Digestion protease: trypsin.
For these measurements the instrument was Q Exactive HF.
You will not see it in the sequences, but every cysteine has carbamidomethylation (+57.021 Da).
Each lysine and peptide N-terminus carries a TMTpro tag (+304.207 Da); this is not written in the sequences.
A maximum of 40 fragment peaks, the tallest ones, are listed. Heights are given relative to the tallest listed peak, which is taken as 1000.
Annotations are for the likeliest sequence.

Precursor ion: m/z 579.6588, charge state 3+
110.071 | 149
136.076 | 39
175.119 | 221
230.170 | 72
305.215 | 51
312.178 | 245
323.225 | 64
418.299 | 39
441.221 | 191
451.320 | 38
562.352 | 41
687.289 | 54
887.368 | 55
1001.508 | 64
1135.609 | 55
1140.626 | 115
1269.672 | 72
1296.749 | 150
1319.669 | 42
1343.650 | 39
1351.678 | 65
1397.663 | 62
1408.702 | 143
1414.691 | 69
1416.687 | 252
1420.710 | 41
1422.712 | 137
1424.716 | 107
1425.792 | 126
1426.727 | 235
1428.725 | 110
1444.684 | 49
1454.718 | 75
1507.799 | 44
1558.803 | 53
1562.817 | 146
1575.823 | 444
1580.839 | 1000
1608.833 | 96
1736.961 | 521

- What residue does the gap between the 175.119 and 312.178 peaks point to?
  The step is 137.059; histidine (H) has residue mass 137.059 and matches it.

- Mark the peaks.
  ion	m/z
immonium H	110.071
y1	175.119
cleaved tag	305.215
y2	312.178
b1	418.299
y3	441.221
y5	687.289
y7	887.368
b6	1296.749
y8	1319.669
b7	1425.792
prec	1736.961

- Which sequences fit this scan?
  LKAEMDEHR
Est. probability: 99%
Close rivals: none

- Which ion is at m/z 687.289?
  m/z 687.289 is labelled y5, which refers to the last 5 residues (MDEHR), charge 1+.

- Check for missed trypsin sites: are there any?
  1 altogether: after K2.